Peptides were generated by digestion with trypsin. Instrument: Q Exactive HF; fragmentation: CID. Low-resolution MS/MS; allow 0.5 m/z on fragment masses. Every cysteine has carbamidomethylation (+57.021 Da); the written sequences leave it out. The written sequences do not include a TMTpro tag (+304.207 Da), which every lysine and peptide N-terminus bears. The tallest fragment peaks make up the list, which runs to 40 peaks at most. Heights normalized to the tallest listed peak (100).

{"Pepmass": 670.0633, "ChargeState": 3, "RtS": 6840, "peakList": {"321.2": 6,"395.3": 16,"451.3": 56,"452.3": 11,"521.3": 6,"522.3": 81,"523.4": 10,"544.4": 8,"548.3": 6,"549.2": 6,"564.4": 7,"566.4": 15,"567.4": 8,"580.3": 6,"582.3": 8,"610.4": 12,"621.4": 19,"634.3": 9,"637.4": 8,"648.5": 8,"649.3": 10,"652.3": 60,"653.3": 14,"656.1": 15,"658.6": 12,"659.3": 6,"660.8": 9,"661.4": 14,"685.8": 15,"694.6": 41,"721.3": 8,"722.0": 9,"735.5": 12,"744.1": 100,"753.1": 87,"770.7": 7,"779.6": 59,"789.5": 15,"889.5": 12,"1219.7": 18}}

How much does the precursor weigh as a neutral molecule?
First m/z − 1.00728, then × 3: 2007.168 Da.

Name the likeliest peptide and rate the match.
MLLNLSENPAVAK
Estimated probability: 99%

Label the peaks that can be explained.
{"451.3": "y1", "522.3": "y2", "621.4": "y3", "789.5": "y5", "395.3": "y5^2", "889.5": "b5", "1219.7": "b8", "610.4": "b8^2", "694.6": "b10^2", "744.1": "b11^2", "779.6": "b12^2", "721.3": "y11-H2O^2", "544.4": "b7-H2O^2", "521.3": "a2", "634.3": "a3", "523.4": "y2 isotope"}

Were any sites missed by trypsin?
No missed cleavages.

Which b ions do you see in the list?
b5, b8, b10, b11 and b12.